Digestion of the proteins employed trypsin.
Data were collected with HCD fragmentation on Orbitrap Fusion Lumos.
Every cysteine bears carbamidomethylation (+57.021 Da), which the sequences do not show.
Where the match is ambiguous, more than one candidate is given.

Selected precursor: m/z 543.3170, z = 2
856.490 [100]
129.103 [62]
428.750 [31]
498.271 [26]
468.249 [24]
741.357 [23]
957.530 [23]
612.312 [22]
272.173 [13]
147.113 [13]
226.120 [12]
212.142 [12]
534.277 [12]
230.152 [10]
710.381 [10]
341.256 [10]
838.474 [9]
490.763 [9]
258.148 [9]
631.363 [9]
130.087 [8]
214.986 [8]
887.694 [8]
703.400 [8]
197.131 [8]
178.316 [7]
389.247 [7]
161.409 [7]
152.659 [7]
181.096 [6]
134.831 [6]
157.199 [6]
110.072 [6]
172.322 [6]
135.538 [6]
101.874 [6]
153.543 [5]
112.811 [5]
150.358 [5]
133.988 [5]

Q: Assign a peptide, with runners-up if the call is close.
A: KTPQEIIEK
Confidence: 99%

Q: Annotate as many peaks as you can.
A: y1 = 147.113, y3 = 389.247, y5 = 631.363, y7 = 856.490, y7^2 = 428.750, y8 = 957.530, b2 = 230.152, y1-H2O = 129.103, y1-NH3 = 130.087, y2-H2O = 258.148, y7-H2O = 838.474, b2-H2O = 212.142, int. PQ = 226.120, int. PQEI = 468.249, int. PQEIIE = 710.381

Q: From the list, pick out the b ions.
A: b2.

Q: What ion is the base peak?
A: The peak at m/z 856.490 is the ion y7, which here means the last 7 residues (PQEIIEK), charge 1+.